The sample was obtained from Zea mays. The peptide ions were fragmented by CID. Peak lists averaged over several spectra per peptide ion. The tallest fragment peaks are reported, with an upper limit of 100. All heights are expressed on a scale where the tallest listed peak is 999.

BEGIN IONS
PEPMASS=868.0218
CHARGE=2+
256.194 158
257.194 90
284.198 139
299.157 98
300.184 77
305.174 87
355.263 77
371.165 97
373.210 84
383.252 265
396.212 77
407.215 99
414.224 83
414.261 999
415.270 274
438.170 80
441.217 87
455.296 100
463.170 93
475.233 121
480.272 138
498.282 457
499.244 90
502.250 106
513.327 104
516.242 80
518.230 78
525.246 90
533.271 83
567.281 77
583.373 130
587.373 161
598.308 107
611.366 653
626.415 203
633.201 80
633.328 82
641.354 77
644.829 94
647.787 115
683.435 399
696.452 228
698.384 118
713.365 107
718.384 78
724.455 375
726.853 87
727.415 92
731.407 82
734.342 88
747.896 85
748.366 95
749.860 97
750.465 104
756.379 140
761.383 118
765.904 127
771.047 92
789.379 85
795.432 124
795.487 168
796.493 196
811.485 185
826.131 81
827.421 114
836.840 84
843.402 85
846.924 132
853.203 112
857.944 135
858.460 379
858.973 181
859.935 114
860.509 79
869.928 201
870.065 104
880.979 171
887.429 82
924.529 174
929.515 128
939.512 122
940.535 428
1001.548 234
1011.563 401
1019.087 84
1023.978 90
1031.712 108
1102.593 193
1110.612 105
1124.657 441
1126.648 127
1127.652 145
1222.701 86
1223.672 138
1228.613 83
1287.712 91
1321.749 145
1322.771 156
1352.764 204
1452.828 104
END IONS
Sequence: K(+42.01)IVDILAEQGIVPGIK
Posterior probability: 0.98
Calculated mass: 1734.0291 Da; Cleavages seen: 11 of 15
Assigned peaks: 414.261 = y_4, 611.366 = b_5, 498.282 = b_4, 1124.657 = y_11, 940.535 = y_9, 1011.563 = y_10, 683.435 = y_7, 724.455 = b_6, 415.270 = y_4 isotope, 383.252 = b_3, 696.452 = a_6, 1352.764 = y_13, 626.415 = y_6, 811.485 = y_8, 924.529 = b_8, 795.487 = b_7, 256.194 = a_2, 1322.771 = b_12 isotope, 1321.749 = b_12, 284.198 = b_2, 480.272 = b_4-H2O, 583.373 = a_5, 513.327 = y_5, 1222.701 = b_11, 300.184 = y_3-NH3, 355.263 = a_3